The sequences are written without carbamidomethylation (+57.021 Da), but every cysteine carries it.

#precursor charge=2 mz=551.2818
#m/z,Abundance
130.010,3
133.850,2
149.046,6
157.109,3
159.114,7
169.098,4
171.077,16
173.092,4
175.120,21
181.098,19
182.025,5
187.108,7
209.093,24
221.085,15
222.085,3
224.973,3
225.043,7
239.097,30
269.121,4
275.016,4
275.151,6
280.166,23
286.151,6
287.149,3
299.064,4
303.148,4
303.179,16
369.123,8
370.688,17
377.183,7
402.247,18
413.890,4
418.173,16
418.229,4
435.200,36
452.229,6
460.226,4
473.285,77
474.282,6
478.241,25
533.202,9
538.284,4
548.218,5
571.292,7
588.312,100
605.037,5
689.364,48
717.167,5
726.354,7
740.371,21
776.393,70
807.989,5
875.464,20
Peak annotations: y1-H2O+ 157.109, VS-CO internal 159.114, VS-H2O internal 169.098, y1+ 175.120, VS internal 187.108, b2-H2O+ 209.093, y2-NH3+ 286.151, y2+ 303.179, y3+ 402.247, y4+ 473.285, y5-NH3+ 571.292, y5+ 588.312, y6+ 689.364, y7+ 776.393, y8+ 875.464
Proposed peptides:
1. EPVSTN[Deamidated]AVQR: firm, 99%
Modifications: deamidation on N6
Elemental formula: C45H76N14O18
Precursor mass error: +2.6 ppm
Share of listed intensity explained: 55%
Backbone bonds with an ion: 8 of 9
From protein: Pseudouridylate synthase RPUSD4, mitochondrial (RPUSD4, Q96CM3)
Residues: 62-71
Species: Homo sapiens
Measured neutral mass: 1100.549 Da

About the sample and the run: The biological source of the sample is Homo sapiens. enzyme=trypsin. Precursor fragmentation: HCD.